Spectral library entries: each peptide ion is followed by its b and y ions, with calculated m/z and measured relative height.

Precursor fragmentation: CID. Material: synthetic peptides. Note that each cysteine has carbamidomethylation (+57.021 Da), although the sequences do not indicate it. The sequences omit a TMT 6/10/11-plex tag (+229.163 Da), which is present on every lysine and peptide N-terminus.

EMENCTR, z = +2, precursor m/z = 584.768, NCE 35
175.119 12 y(1)
275.624 2 y(4)^2
276.167 5 y(2)
340.145 3 y(5)^2
359.213 54 b(1)
405.665 1 y(6)^2
436.197 12 y(3)
490.253 48 b(2)
550.240 87 y(4)
619.296 100 b(3)
679.283 20 y(5)
733.339 39 b(4)
810.323 87 y(6)
893.369 44 b(5)
994.417 32 b(6)

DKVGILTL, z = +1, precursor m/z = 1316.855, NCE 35
702.455 30 b(2)
801.523 35 b(3)
858.545 41 b(4)
971.629 78 b(5)
972.665 100 y(7)
1084.713 75 b(6)
1185.761 58 b(7)

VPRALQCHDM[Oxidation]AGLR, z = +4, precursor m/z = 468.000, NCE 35
175.119 3 y(1)
291.700 6 b(3)^2
329.239 3 b(1)
339.666 6 y(6)^2
345.224 8 y(3)
397.892 11 b(8)^3
408.195 3 y(7)^2
416.262 19 y(4)
436.234 100 b(9)^3
447.790 53 b(6)^2
481.903 3 y(12)^3
485.246 19 b(10)^3
488.210 3 y(8)^2
508.925 6 b(11)^3
514.254 6 y(13)^3
527.805 28 b(7)^2
563.297 14 y(5)
565.627 3 b(13)^3
582.393 8 b(3)
596.335 25 b(8)^2
644.300 6 y(11)^2
653.848 8 b(9)^2
678.324 8 y(6)

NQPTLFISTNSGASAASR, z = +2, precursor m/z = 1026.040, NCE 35
344.213 19 b(1)
404.225 2 y(4)
472.272 51 b(2)
491.257 5 y(5)
504.739 3 y(11)^2
561.281 11 y(12)^2
562.294 4 y(6)
569.324 5 b(3)
619.316 7 y(7)
670.372 19 b(4)
706.348 12 y(8)
741.881 1 y(15)^2
783.456 31 b(5)
790.407 4 y(16)^2
820.391 12 y(9)
854.437 3 y(17)^2
921.438 12 y(10)
930.525 38 b(6)
1008.470 85 y(11)
1043.609 25 b(7)
1121.555 36 y(12)
1130.641 13 b(8)
1231.688 4 b(9)
1268.623 39 y(13)
1345.731 6 b(10)
1381.707 14 y(14)
1432.763 6 b(11)
1482.755 7 y(15)
1489.785 4 b(12)
1560.822 6 b(13)
1579.807 100 y(16)
1647.854 4 b(14)
1707.866 14 y(17)
1718.891 4 b(15)
1789.928 2 b(16)
1876.960 12 b(17)

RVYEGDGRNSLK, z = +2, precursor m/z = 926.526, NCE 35
376.276 3 y(1)
386.271 4 b(1)
489.360 3 y(2)
576.392 3 y(3)
648.403 2 b(3)
682.349 2 b(10)^2
690.435 5 y(4)
738.891 7 b(11)^2
777.446 27 b(4)
834.467 1 b(5)
846.536 5 y(5)
903.557 100 y(6)
949.494 89 b(6)
1006.516 1 b(7)
1075.606 19 y(8)
1162.617 2 b(8)
1367.712 2 y(10)
1466.780 3 y(11)
1476.776 1 b(11)

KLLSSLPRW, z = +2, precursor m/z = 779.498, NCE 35
450.818 4 b(4)^2
458.251 22 y(3)
494.334 26 b(5)^2
550.876 13 b(6)^2
571.335 13 y(4)
587.428 35 b(1)
658.367 9 y(5)
677.453 100 b(8)^2
700.512 30 b(2)
745.399 17 y(6)
813.596 17 b(3)
858.483 13 y(7)
900.628 9 b(4)
971.567 26 y(8)
987.660 22 b(5)
1100.744 43 b(6)
1197.797 4 b(7)

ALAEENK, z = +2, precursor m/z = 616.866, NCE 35
301.207 86 b(1)
376.276 53 y(1)
410.224 7 y(5)^2
414.291 90 b(2)
466.766 3 y(6)^2
485.328 77 b(3)
490.319 76 y(2)
619.361 3 y(3)
743.414 58 b(5)
748.404 58 y(4)
819.441 100 y(5)
857.457 32 b(6)
932.525 71 y(6)

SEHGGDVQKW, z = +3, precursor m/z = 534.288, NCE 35
292.156 9 b(3)^2
320.666 7 b(4)^2
349.177 9 b(5)^2
395.245 2 y(4)^2
406.690 100 b(6)^2
446.245 11 b(2)
456.225 36 b(7)^2
509.780 4 y(7)^2
520.254 58 b(8)^2
562.355 40 y(2)
578.309 2 y(8)^2
583.304 16 b(3)
690.414 36 y(3)
698.883 4 b(9)^2
789.482 9 y(4)
812.374 4 b(6)
911.442 4 b(7)

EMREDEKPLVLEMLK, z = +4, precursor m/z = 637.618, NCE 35
245.184 2 y(2)^2
310.704 2 y(3)^2
323.681 4 b(3)^2
359.213 12 b(1)
375.225 4 y(4)^2
376.276 54 y(1)
388.202 2 b(4)^2
445.716 62 b(5)^2
459.580 8 b(7)^3
489.360 53 y(2)
490.253 13 b(2)
491.931 2 b(8)^3
510.237 15 b(6)^2
529.625 26 b(9)^3
553.349 33 y(10)^3
562.648 78 b(10)^3
586.370 3 y(8)^2
591.691 14 y(11)^3
600.343 100 b(11)^3
620.400 49 y(3)
643.357 76 b(12)^3
646.354 1 b(3)
687.037 46 b(13)^3
688.866 5 b(7)^2
724.732 43 b(14)^3
737.392 1 b(8)^2
749.443 34 y(4)
764.999 9 y(9)^2
775.397 1 b(4)
793.934 14 b(9)^2
829.520 47 y(10)^2
843.468 32 b(10)^2
862.527 16 y(5)
887.033 5 y(11)^2
890.424 3 b(5)
900.010 17 b(11)^2
951.555 4 y(12)^2
961.595 3 y(6)
964.532 27 b(12)^2
1030.052 10 b(13)^2
1086.594 1 b(14)^2
1171.732 3 y(8)

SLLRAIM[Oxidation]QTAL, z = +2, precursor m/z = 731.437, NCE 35
579.847 1 b(8)^2
630.371 7 b(9)^2
665.889 12 b(10)^2
699.471 100 b(4)
883.593 1 b(6)